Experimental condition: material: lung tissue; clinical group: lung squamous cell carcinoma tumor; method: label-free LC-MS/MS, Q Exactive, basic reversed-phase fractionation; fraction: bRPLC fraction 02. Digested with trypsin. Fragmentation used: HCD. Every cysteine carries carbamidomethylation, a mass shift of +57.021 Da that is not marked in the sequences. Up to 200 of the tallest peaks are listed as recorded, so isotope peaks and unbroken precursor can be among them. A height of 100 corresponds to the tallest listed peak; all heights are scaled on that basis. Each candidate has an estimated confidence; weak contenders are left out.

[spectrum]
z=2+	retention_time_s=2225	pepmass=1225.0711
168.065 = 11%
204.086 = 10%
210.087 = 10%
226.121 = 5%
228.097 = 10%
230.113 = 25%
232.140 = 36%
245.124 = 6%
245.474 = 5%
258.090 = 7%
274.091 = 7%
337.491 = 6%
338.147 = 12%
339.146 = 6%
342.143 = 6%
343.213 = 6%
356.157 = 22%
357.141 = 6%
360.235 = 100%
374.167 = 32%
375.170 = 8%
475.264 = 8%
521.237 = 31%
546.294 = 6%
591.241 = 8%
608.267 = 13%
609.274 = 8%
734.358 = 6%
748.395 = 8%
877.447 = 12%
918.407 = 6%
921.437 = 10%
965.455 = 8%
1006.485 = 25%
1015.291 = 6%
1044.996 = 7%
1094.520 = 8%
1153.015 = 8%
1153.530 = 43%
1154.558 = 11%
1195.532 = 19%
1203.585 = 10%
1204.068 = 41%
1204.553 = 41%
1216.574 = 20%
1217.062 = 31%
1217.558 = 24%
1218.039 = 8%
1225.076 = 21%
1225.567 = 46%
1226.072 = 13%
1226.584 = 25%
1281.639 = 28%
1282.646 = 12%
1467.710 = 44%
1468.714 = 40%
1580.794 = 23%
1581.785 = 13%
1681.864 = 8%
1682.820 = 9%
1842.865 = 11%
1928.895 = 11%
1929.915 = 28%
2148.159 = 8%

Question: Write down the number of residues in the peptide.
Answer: It contains 21 residues.

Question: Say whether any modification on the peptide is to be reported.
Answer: Yes: carbamylation on the N-terminus.

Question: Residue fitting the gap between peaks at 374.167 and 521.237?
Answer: The gap amounts to 147.070; the matching residue is phenylalanine (F) at residue mass 147.068.

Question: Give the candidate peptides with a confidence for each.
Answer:
* [Carbamyl]-TTQFSCTLGEKFEETTADGRK - 0.99

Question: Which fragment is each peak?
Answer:
mz,ion
228.097,b2-H2O
230.113,internal TQ
343.213,y3-NH3
356.157,b3-H2O
357.141,b3-NH3
360.235,y3
374.167,b3
375.170,internal CTL
475.264,y4
521.237,b4
546.294,y5
591.241,b5-NH3
608.267,b5
609.274,b5 13C
734.358,y13^2+
748.395,y7
877.447,y8
921.437,y16^2+
1006.485,y9
1153.530,y10
1216.574,p-NH3^2+
1225.076,p^2+
1225.567,p^2+ 13C
1226.072,p^2+ 13C2
1226.584,p^2+ 13C3
1281.639,y11
1282.646,y11 13C
1467.710,y13
1468.714,y13 13C
1580.794,y14
1581.785,y14 13C
1681.864,y15
1928.895,y17

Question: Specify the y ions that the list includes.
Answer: y3, y4, y5, y7, y8, y9, y10, y11, y13, y14, y15, y16 and y17.

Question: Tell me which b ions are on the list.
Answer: b3, b4 and b5.

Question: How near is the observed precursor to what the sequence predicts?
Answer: The error is +2.0 ppm, given a calculated m/z of 1225.0686.